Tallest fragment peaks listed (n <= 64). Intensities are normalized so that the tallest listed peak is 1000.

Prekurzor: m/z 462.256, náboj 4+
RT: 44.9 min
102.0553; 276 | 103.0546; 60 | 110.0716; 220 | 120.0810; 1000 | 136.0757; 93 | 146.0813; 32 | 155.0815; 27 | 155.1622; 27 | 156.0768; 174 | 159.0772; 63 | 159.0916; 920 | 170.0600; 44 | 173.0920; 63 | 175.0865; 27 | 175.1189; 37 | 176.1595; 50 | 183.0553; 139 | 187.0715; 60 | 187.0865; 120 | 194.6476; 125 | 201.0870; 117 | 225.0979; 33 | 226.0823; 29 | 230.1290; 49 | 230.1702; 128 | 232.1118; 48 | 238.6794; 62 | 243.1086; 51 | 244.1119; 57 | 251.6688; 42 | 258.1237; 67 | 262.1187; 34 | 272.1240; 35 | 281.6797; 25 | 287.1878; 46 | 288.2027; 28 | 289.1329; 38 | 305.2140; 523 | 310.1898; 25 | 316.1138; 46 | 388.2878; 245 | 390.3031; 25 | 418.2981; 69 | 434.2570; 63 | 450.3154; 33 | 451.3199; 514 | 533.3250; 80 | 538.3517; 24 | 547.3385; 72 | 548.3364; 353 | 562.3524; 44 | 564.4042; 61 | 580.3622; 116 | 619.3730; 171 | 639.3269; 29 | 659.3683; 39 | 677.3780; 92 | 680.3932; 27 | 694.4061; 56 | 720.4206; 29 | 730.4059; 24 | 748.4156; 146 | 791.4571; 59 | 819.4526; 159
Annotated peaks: imm(E) = 102.0553, imm(F) = 120.0810, internal DA-CO = 159.0772, imm(W) = 159.0916, internal AE-CO = 173.0920, internal DA = 187.0715, internal AE = 201.0870, internal AW-CO = 230.1290, internal AW = 258.1237, internal FN = 262.1187, internal AEA = 272.1240, y(2)-H2O++ = 281.6797, whole tag = 305.2140, b(3)++ = 310.1898, internal DAE = 316.1138, y(1)+ = 451.3199, b(2)+ = 548.3364, y(2)-H2O+ = 562.3524, y(2)+ = 580.3622, b(3)+ = 619.3730, y(3)-NH3+ = 677.3780, y(3)+ = 694.4061, a(4)+ = 720.4206, b(4)-H2O+ = 730.4059, b(4)+ = 748.4156, a(5)+ = 791.4571, b(5)+ = 819.4526
Leading candidate: K[TMTpro]DAEAWFNEK[TMTpro] (confidence 95%)
Elemental formula: C72[13C]14H130N16[15N]4O24
Monoisotopic mass: 1844.9918 Da
Bond coverage: 7 of 9
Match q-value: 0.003
Observed mass: 1844.995 Da
Order taken from the database: K1-D2, W6-F7

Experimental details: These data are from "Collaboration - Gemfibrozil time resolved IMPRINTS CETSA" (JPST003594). Organism(s): Homo sapiens. Sample details: strain: PC3; fraction: 8. Digestion of the proteins employed trypsin. Fragmentation: HCD; instrument: Q Exactive.